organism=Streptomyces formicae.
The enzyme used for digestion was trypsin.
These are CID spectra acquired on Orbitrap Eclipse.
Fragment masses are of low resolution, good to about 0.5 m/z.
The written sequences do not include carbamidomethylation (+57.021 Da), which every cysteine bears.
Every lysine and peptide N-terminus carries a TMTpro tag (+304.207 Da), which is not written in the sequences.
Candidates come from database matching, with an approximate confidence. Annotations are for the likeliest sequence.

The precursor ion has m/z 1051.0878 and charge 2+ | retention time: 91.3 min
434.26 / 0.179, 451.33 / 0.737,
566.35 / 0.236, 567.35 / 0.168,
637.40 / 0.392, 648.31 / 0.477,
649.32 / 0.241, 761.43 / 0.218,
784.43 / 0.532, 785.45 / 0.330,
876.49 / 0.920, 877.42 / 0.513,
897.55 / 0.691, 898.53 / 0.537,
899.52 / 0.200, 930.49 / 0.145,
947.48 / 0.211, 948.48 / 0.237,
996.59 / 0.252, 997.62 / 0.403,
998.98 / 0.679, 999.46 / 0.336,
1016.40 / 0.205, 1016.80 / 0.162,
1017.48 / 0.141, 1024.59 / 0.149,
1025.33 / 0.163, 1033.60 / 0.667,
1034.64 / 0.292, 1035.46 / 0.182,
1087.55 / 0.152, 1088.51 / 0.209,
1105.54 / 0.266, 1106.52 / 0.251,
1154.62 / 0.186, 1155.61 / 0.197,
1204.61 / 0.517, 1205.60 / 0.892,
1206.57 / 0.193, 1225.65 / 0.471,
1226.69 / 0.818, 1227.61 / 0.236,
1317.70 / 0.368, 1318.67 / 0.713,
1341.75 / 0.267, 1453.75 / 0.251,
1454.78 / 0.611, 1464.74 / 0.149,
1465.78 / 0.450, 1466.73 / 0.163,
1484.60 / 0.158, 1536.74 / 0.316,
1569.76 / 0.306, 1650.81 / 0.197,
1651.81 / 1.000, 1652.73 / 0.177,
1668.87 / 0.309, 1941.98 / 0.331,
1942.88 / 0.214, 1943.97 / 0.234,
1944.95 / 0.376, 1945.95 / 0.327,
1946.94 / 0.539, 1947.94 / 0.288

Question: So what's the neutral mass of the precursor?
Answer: 2100.161 Da; that is (m/z − 1.00728) times 2.

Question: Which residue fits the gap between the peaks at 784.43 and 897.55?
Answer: Spacing 113.12 -> leucine or isoleucine (L/I), residue mass 113.08.

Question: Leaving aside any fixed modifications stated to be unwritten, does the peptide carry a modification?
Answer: Nope.

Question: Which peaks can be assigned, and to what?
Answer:
434.26 b1
451.33 y1
566.35 y2
637.40 y3
648.31 b3
649.32 b3 13C
761.43 b4
784.43 y4
785.45 y4 13C
876.49 b5
877.42 b5 13C
897.55 y5
930.49 b6-NH3
947.48 b6
996.59 y6
1087.55 b8-H2O
1105.54 b8
1154.62 y8
1204.61 b9
1225.65 y9
1317.70 b10
1453.75 y11
1464.74 b11
1650.81 b13

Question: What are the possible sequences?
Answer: EVDLDASAVLFADK (very high, 99%)

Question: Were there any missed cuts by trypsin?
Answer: Count: 0.

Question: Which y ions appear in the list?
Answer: y1, y2, y3, y4, y5, y6, y8, y9 and y11.

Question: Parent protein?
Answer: Tellurium resistance protein TerD (KY5_1896c, A0A291Q650), residues 45 to 58.